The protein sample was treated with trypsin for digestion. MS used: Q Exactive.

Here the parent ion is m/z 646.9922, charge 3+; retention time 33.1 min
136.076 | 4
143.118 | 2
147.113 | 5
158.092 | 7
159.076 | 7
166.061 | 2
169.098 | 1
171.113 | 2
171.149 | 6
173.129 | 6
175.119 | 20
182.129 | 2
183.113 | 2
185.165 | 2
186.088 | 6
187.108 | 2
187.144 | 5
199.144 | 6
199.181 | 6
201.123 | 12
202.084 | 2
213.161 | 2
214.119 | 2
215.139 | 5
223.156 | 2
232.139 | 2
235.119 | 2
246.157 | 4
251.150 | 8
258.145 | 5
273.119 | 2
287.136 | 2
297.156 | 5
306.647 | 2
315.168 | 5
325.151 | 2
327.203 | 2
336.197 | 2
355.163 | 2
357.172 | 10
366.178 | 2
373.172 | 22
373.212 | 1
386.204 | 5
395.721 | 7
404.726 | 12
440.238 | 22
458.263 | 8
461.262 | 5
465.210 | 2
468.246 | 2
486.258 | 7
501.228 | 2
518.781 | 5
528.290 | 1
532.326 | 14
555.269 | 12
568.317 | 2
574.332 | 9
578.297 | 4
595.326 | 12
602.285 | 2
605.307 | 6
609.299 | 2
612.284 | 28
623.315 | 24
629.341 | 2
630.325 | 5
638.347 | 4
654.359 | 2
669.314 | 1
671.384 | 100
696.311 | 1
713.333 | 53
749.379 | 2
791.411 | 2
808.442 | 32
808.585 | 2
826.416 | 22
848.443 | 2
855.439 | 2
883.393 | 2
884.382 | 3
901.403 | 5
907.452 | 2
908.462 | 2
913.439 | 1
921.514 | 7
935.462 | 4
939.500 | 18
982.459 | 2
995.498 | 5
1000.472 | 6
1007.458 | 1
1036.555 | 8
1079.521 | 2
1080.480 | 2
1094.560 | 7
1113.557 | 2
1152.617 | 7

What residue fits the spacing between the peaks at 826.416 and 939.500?
Gap of 113.084 observed, consistent with residue mass 113.084 for leucine or isoleucine (L/I).

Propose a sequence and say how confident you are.
LSNADTGQGGVLITGN(deam)GHAR
Estimated confidence: high
Close rivals: nothing close

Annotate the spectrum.
713.33 -> y(7); 612.28 -> y(6); 440.24 -> y(4); 826.42 -> y(8); 175.12 -> y(1); 939.50 -> y(9); 555.27 -> y(5); 201.12 -> b(2); 357.17 -> y(7) 2+; 1152.62 -> y(12); 158.09 -> y(1)-NH3; 173.13 -> a(2); 1000.47 -> b(11); 901.40 -> b(10); 386.20 -> b(4); 315.17 -> b(3); 297.16 -> b(3)-H2O; 246.16 -> y(2); 884.38 -> b(10)-NH3; 982.46 -> b(11)-H2O; 306.65 -> y(6) 2+; 609.30 -> y(19) 3+; 327.20 -> internal-GGVL; 183.11 -> b(2)-H2O; 883.39 -> b(10)-H2O; 287.14 -> internal-TGQ; 1113.56 -> b(12); 273.12 -> internal-SNA; 602.29 -> b(6); 214.12 -> internal-GGV; 501.23 -> b(5); 913.44 -> y(19) 2+; 696.31 -> y(7)-NH3